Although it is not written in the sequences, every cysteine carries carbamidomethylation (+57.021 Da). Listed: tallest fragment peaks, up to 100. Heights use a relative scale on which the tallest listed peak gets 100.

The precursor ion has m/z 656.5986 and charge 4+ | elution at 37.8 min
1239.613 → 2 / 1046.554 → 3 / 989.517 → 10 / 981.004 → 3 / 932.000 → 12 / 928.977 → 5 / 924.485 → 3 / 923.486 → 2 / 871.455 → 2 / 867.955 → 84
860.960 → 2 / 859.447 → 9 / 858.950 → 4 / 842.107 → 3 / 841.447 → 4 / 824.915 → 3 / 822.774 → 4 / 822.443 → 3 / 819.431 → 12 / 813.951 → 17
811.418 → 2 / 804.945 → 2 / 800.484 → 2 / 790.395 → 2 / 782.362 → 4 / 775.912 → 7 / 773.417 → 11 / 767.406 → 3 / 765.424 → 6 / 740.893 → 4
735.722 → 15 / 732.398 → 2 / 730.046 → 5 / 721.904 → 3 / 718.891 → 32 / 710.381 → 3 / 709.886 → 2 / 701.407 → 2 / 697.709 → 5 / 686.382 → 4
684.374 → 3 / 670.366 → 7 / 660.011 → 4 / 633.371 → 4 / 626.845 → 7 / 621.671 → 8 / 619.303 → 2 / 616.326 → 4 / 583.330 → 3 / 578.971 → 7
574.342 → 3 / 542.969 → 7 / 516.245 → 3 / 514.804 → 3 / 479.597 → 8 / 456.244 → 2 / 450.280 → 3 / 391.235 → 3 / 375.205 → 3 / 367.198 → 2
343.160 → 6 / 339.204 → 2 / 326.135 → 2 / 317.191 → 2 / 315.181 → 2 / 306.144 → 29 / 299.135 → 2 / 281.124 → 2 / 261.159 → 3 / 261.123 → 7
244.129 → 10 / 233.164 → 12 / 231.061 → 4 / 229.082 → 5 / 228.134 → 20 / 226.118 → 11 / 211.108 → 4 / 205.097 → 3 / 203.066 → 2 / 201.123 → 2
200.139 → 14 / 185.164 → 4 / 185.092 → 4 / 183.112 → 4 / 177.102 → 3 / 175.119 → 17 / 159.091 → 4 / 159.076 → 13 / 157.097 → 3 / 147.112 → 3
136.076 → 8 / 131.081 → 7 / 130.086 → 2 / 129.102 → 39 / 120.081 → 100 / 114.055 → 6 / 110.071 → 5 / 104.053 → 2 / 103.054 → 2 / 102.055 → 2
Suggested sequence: TGFINLDKPSNPSSHEVVAWIRR [0.99]
Modified residues: none | Formula: C117H183N35O34 | Mass error: -0.5 ppm | Explained intensity: 72% | Backbone bonds with an ion: 18 of 22 | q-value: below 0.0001 | From protein: H/ACA ribonucleoprotein complex subunit DKC1 (DKC1, O60832) | Protein positions: 89-111 | Organism: Homo sapiens | Stretches of unproven order: V18-R22
Fragment matches: 102.055 (E immonium), 110.071 (H immonium), 120.081 (F immonium), 131.081 (a2), 157.097 (int PS-CO), 159.076 (b2), 159.091 (W immonium), 175.119 (y1), 177.102 (int GF-CO), 185.092 (int PS), 200.139 (int IN-CO), 205.097 (int GF), 228.134 (int IN), 233.164 (int FI-CO), 244.129 (int DK), 261.159 (int FI), 281.124 (int PSN-H2O), 299.135 (int PSN), 306.144 (b3), 343.160 (int NLD), 375.205 (int FIN), 450.280 (y7 2+), 456.244 (int INLD), 479.597 (y12 3+), 514.804 (y8 2+), 516.245 (b5-NH3), 578.971 (y15 3+), 583.330 (y9 2+), 621.671 (y16 3+), 626.845 (y10 2+), 660.011 (y17 3+), 670.366 (y11 2+), 697.709 (y18 3+), 709.886 (y12-H2O 2+), 710.381 (y12-NH3 2+), 718.891 (y12 2+), 735.722 (y19 3+), 767.406 (y13-NH3 2+), 773.417 (y20 3+), 775.912 (y13 2+), 800.484 (y6), 819.431 (y14 2+), 822.443 (y21 3+), 822.774 (y21 3+ 13C), 841.447 (y22 3+), 858.950 (y15-H2O 2+), 859.447 (y15-NH3 2+), 867.955 (y15 2+), 871.455 (b8-H2O), 923.486 (y16-NH3 2+), 932.000 (y16 2+), 981.004 (y17-NH3 2+), 989.517 (y17 2+)

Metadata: Derived from Homo sapiens. Sample conditions: treatment: untreated. The peptides come from proteins digested with trypsin. Instrument = Orbitrap Exploris 240; fragmentation = HCD.